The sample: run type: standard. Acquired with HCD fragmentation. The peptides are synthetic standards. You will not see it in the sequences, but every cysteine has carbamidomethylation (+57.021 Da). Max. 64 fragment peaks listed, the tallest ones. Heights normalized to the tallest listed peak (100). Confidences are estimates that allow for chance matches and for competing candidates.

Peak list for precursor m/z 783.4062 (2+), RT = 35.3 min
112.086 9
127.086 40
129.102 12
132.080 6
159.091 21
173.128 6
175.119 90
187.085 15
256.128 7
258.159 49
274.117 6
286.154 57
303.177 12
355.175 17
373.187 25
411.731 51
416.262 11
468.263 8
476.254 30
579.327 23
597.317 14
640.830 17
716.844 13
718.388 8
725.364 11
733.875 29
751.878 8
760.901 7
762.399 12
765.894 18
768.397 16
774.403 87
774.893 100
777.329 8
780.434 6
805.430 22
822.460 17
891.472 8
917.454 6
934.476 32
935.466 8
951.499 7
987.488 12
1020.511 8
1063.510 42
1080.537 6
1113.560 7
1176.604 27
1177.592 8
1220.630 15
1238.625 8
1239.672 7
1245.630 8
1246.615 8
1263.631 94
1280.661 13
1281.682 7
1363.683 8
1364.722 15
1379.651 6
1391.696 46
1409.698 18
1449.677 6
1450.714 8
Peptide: VWSLEESRYLQR
Confidence in the match: near certain
Intensity explained: 75%
What each peak is:
112.09: immonium R-NH3
159.09: immonium W
175.12: y(1)
258.16: a(2)
274.12: int WS
286.15: b(2)
303.18: y(2)
355.18: b(3)-H2O
373.19: b(3)
411.73: y(6)++
416.26: y(3)
468.26: b(4)-H2O
476.25: y(7)++
579.33: y(4)
597.32: y(9)++
640.83: y(10)++
725.36: y(11)-NH3++
733.88: y(11)++
774.40: precursor-H2O++
774.89: precursor-NH3++
805.43: y(6)-NH3
822.46: y(6)
934.48: y(7)-NH3
951.50: y(7)
987.49: b(8)
1063.51: y(8)-NH3
1080.54: y(8)
1176.60: y(9)-NH3
1245.63: b(10)-H2O
1246.62: b(10)-NH3
1263.63: b(10)
1280.66: y(10)
1391.70: b(11)